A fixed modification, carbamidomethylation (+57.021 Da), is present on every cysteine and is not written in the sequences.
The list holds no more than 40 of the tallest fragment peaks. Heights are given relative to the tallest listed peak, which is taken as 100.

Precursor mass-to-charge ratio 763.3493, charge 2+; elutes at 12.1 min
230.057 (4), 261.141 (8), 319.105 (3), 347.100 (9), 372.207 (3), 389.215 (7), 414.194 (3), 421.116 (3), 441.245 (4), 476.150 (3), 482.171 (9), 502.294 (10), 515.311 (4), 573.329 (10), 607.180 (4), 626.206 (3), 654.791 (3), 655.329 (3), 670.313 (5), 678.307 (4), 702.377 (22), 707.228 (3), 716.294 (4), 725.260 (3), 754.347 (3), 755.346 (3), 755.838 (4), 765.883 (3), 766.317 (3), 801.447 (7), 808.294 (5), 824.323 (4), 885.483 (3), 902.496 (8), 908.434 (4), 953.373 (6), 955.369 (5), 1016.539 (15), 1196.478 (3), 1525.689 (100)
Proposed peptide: ANCYDTVEAIQNK, firm, 99%
Modified residues: only the fixed ones; Chemical formula: C63H100N18O24S; Error: -2.5 ppm; Cleavages seen: 6 of 12; Species: Akkermansia muciniphila; Measured neutral mass: 1524.684 Da
Ion assignments: y3 389.215; y4 502.294; y5 573.329; b5-NH3 607.180; y6 702.377; b6 725.260; precursor-H2O^2 754.347; y7 801.447; b7 824.323; y8 902.496; b8 953.373; precursor 1525.689

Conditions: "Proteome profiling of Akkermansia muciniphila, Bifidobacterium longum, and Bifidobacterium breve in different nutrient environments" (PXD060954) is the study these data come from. In terms of species, the sample is from Akkermansia muciniphila ATCC BAA-835. Experimental condition: strain: ATCC BAA-835; treatment: monoculture; medium: BHI base medium; material: cell pellet; time: 24 h. The digestion used trypsin. The data come from timsTOF Pro.